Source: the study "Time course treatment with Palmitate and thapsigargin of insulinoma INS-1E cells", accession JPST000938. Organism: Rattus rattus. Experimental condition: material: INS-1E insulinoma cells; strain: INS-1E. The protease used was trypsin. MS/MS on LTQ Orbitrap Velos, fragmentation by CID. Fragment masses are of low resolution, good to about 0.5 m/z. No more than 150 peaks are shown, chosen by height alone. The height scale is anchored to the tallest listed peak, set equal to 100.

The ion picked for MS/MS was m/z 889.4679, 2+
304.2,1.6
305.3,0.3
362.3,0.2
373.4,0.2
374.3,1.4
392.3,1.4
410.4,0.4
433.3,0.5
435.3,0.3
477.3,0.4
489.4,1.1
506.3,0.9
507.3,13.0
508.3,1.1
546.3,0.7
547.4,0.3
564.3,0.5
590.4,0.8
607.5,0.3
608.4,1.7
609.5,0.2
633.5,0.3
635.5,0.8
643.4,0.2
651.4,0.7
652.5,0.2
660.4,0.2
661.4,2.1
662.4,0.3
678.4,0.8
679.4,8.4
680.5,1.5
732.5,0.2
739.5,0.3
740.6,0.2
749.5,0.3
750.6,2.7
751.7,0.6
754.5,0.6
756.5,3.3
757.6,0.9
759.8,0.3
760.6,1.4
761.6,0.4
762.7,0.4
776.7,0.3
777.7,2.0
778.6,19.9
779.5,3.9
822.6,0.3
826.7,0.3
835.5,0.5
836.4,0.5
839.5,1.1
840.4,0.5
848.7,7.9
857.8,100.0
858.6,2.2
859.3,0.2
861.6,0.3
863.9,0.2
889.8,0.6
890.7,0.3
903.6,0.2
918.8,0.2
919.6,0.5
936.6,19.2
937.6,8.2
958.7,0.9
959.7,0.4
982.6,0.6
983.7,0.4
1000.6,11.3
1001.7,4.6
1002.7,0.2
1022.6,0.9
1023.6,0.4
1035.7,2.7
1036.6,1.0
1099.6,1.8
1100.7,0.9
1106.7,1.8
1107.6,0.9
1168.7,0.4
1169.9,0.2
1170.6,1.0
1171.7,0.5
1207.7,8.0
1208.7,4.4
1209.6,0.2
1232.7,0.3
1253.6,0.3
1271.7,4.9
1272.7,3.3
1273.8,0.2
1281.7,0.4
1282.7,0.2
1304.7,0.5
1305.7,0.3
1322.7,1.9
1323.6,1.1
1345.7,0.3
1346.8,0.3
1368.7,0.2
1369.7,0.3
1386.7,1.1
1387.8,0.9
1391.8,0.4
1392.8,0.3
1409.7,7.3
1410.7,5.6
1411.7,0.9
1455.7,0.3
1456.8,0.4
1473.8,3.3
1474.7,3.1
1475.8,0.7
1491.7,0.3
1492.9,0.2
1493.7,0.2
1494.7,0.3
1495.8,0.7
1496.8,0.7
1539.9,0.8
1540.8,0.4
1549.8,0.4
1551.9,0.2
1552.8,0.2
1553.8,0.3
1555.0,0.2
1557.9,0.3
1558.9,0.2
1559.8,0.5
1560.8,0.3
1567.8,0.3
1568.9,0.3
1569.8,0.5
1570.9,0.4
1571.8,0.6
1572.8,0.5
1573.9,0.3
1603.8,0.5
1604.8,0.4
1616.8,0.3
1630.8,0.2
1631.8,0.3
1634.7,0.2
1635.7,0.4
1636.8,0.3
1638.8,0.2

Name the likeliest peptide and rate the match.
[+304.2054]-SDTAVPM[+15.9949]PLLEER (99%)

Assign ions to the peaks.
778.6 b_5
507.3 b_2
1000.6 y_8
679.4 b_4
1271.7 y_11
1001.7 y_8 13C
779.5 b_5 13C
1272.7 y_11 13C
756.5 y_6
750.6 a_5
661.4 b_4-H2O
680.5 b_4 13C
508.3 b_2 13C
757.6 y_6 13C
662.4 b_4-H2O 13C

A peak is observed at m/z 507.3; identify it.
m/z: 507.3 | Ion: b_2 | Description: the first 2 residues (SD), charge 1+

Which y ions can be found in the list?
y6, y8 and y11.

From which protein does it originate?
Queuosine 5'-phosphate N-glycosylase/hydrolase (Qng1, A6KAK3, Rattus norvegicus), residues 136 to 148.

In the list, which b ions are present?
b2, b4 and b5.